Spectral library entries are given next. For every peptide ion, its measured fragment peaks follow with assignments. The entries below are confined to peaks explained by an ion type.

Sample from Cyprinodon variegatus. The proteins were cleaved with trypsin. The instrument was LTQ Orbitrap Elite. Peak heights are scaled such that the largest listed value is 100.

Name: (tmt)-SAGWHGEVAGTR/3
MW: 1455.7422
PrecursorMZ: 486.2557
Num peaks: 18
110.071 100 immonium H
158.092 11 y1-NH3
175.119 20 y1
230.170 44 intact tag
316.161 10 y3-NH3
317.202 8 b1
333.188 7 y3
384.703 9 b5^2
387.198 6 y4-NH3
388.239 14 b2
404.225 9 y4
417.267 6 a3
477.736 7 b7^2
503.295 21 y5
603.345 33 a4
631.342 27 b4
689.359 54 y7
825.416 12 b6
Confidence in the match: confident

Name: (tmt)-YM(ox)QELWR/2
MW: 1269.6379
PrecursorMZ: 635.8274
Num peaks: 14
136.076 8 immonium Y
158.092 9 y1-NH3
175.119 44 y1
230.170 100 intact tag
344.172 24 y2-NH3
365.239 95 a1
393.234 15 b1
474.283 14 y3
476.271 8 b2-CH4SO
604.328 14 b3-CH4SO
714.357 23 y5-NH3
733.370 49 b4-CH4SO
814.421 20 y6-CH4SO
846.452 13 b5-CH4SO
Confidence in the match: probable

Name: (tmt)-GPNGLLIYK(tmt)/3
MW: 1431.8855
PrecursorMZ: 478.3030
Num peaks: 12
136.076 13 immonium Y
230.170 29 intact tag
287.192 10 b1
376.276 61 y1
498.287 13 b3
527.312 14 a4
539.339 78 y2
555.309 100 b4
640.398 48 a5
652.420 17 y3
668.393 63 b5
781.481 22 b6
Confidence in the match: confident

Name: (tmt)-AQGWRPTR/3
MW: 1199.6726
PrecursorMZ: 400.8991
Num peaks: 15
101.071 13 immonium Q
112.087 25 immonium R-NH3
158.093 20 y1-NH3
159.092 70 immonium W
175.119 85 y1
230.171 100 intact tag
259.140 14 y2-NH3
276.167 13 y2
301.207 41 b1
356.194 26 y3-NH3
373.220 95 y3
429.266 37 b2
486.288 48 b3
755.393 38 y6-NH3
1200.683 55 prec
Confidence in the match: confident

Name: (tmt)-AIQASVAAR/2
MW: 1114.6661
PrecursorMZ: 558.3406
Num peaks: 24
112.087 7 immonium R-NH3
158.093 20 y1-NH3
175.119 53 y1
229.130 17 y2-NH3
230.170 83 intact tag
242.150 8 internal-VAA
273.212 41 a1
300.167 10 y3-NH3
301.208 44 b1
317.193 8 y3
386.295 10 a2
414.292 18 b2
503.293 8 y5
542.350 29 b3
574.330 15 y6
613.387 33 b4
672.424 11 a5
682.407 20 b5-H2O
685.360 7 y7-NH3
700.419 56 b5
702.388 21 y7
815.475 22 y8
870.525 11 b7
1115.673 100 prec
Confidence in the match: confident